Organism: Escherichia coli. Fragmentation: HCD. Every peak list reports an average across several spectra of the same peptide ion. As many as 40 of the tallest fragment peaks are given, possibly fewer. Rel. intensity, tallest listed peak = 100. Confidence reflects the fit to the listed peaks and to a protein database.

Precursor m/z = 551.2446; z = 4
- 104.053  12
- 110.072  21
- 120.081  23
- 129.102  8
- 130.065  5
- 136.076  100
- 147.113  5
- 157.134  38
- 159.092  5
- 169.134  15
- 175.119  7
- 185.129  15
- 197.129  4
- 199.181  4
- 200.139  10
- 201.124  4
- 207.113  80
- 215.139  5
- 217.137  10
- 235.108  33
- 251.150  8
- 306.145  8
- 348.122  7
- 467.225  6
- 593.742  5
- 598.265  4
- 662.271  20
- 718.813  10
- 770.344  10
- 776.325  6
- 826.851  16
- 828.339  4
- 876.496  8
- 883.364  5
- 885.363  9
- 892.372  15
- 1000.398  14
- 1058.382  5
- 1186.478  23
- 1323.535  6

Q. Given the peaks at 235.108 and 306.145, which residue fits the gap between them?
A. The difference is 71.037, which corresponds to alanine (A), residue mass 71.037.

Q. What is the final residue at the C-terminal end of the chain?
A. Lysine, i.e. K.

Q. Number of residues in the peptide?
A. 17 amino acid residues.

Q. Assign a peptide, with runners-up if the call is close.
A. AYALMTDIHWDDC(+57.02)FC(+57.02)RK
Reliability: almost certain, 99%
Not ruled out: n/a

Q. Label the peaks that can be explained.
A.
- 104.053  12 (Imm-M)
- 110.072  21 (Imm-H)
- 120.081  23 (Imm-F)
- 129.102  8 (y1-H2O)
- 130.065  5 (?)
- 136.076  100 (Imm-Y)
- 147.113  5 (y1)
- 157.134  38 (int AL-CO)
- 159.092  5 (Imm-W)
- 169.134  15 (?)
- 175.119  7 (?)
- 185.129  15 (int AL)
- 197.129  4 (?)
- 199.181  4 (?)
- 200.139  10 (?)
- 201.124  4 (?)
- 207.113  80 (a2)
- 215.139  5 (?)
- 217.137  10 (?)
- 235.108  33 (b2)
- 251.150  8 (int IH)
- 306.145  8 (b3)
- 348.122  7 (int MTD)
- 467.225  6 (int TDIH)
- 593.742  5 (y8++)
- 598.265  4 (?)
- 662.271  20 (y9++)
- 718.813  10 (y10++)
- 770.344  10 (y5)
- 776.325  6 (y11++)
- 826.851  16 (y12++)
- 828.339  4 (?)
- 876.496  8 (?)
- 883.364  5 (y13-H2O++)
- 885.363  9 (y6)
- 892.372  15 (y13++)
- 1000.398  14 (y7)
- 1058.382  5 (?)
- 1186.478  23 (y8)
- 1323.535  6 (y9)